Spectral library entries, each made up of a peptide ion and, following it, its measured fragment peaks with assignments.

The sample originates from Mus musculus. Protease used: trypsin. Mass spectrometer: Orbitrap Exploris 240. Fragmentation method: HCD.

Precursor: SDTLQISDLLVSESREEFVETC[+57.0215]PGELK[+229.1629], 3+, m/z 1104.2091
110.130: 9%
116.704: 9%
117.879: 10%
120.079: 10% [imm(F)]
132.483: 9%
136.074: 13%
136.394: 8%
138.053: 18%
155.079: 12% [internal PG]
155.528: 9%
159.090: 13%
168.063: 12%
187.141: 15%
197.125: 12%
200.072: 10%
203.063: 30% [b2]
228.104: 59%
230.166: 33% [intact tag]
242.146: 21% [internal LQ]
248.800: 10%
286.099: 45% [b3-H2O]
304.109: 40% [b3]
312.150: 9%
316.145: 15% [internal ISD]
333.632: 9%
343.192: 14% [internal TLQ]
376.269: 54% [y1]
399.181: 23% [b4-H2O]
417.190: 11% [b4]
444.200: 12% [internal QISD]
488.156: 8%
489.352: 41% [y2]
512.265: 11%
658.332: 12% [b6]
675.413: 15% [y4]
738.001: 9%
772.464: 100% [y5]
932.491: 20% [y6]
946.457: 12% [y14-H2O²⁺]
955.464: 29% [y14²⁺]
961.916: 8%
966.653: 10%
968.552: 9%
1033.540: 13% [y7]
1063.500: 26% [y16²⁺]
1082.103: 11%
1113.035: 23% [y17²⁺]
1162.581: 23% [y8]
1170.076: 12%
1226.609: 15%
1327.147: 37% [y21²⁺]
1361.125: 9%
1375.669: 9%
1447.701: 11% [y23²⁺]
1650.211: 10%
1724.262: 12%
Certainty: 99%